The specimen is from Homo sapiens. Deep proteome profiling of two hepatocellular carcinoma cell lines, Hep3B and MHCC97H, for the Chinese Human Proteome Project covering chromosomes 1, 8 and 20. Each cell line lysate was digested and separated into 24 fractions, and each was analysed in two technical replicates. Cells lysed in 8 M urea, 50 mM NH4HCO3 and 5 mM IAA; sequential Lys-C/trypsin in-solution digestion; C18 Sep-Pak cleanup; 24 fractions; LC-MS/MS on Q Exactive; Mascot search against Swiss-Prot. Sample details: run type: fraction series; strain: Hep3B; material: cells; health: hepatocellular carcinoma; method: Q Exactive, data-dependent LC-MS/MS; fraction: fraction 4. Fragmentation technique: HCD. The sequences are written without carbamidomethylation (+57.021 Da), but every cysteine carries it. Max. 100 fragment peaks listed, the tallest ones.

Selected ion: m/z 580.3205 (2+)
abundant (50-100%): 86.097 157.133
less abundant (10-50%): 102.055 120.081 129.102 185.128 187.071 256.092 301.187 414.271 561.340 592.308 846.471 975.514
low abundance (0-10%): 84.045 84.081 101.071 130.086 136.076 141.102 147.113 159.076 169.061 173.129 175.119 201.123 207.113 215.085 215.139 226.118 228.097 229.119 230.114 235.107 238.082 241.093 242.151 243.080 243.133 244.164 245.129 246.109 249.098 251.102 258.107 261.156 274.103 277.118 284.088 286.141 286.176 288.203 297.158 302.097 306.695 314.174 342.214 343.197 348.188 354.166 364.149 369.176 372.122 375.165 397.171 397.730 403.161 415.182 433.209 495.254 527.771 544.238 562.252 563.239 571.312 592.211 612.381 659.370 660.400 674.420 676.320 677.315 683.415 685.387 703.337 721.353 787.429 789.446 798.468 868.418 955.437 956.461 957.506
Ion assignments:
84.045	immonium E-H2O
84.081	immonium K-NH3
86.097	immonium L/I
102.055	immonium E
120.081	immonium F
129.102	y(1)-H2O
130.086	y(1)-NH3
147.113	y(1)
157.133	a(2)
159.076	int(EG-CO)
169.061	int(EG-H2O)
185.128	b(2)
187.071	int(EG)
201.123	int(DI-CO)
215.139	int(LE-CO)
229.119	int(DI)
243.133	int(LE)
244.164	y(2)
284.088	int(EGD-H2O)
286.141	int(GDI)
286.176	a(3)
301.187	y(3)
302.097	int(EGD)
314.174	b(3)
414.271	y(4)
415.182	int(LEGD)
433.209	int(GDIF)
561.340	y(5)
571.312	parent-H2O++
674.420	y(6)
789.446	y(7)
846.471	y(8)
957.506	y(9)-H2O
975.514	y(9)
Ranking:
  ALEGDIFIGPK | more likely than not
  ALEGDLFIGPK | less likely
I/L variants: identical fragment masses.
Observed mass: 1158.626 Da